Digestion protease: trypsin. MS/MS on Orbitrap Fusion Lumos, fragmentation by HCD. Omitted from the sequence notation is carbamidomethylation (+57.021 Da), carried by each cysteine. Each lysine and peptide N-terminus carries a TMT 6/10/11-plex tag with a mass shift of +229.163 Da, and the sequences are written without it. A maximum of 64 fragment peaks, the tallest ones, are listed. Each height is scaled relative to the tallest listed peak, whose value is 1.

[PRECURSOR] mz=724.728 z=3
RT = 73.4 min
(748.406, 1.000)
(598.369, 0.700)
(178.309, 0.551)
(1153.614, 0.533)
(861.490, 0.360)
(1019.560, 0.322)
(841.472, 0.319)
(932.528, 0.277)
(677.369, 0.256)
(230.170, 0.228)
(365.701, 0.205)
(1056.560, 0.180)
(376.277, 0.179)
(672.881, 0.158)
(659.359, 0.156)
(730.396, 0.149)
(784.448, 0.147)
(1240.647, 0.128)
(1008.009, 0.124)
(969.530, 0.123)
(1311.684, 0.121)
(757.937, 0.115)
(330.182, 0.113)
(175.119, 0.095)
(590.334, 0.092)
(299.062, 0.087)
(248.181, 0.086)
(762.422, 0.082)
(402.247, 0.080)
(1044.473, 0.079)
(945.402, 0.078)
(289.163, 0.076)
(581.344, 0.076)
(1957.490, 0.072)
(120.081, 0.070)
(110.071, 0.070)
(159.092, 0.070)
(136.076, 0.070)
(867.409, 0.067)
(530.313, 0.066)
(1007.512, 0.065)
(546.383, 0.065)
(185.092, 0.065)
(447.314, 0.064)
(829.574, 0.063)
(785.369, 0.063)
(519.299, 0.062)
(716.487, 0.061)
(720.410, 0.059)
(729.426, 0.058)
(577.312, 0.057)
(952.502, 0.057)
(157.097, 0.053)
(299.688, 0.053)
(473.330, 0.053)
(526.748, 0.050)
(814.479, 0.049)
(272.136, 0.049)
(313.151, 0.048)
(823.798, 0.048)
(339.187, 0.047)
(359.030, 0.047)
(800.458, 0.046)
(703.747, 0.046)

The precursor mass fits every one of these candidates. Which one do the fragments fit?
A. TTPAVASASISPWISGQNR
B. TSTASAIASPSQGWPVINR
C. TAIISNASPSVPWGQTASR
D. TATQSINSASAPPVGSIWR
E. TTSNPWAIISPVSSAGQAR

Candidate B. Matched b and y ions stand at 2 for A, 20 for B, 2 for C, 2 for D and 3 for E.

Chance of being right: 99%
Matched peaks: 175.119 = y1 | 289.163 = y2 | 402.247 = y3 | 598.369 = y5 | 299.688 = y5^2 | 784.448 = y6 | 841.472 = y7 | 969.530 = y8 | 1056.560 = y9 | 1153.614 = y10 | 577.312 = y10^2 | 1240.647 = y11 | 1311.684 = y12 | 519.299 = b3 | 590.334 = b4 | 677.369 = b5 | 748.406 = b6 | 861.490 = b7 | 932.528 = b8 | 1019.560 = b9 | 272.136 = y2-NH3 | 581.344 = y5-NH3 | 952.502 = y8-NH3 | 659.359 = b5-H2O | 730.396 = b6-H2O | 720.410 = a6 | 157.097 = SP-CO internal | 185.092 = SP internal | 313.151 = PSQ internal | 159.092 = immonium W | 230.170 = whole tag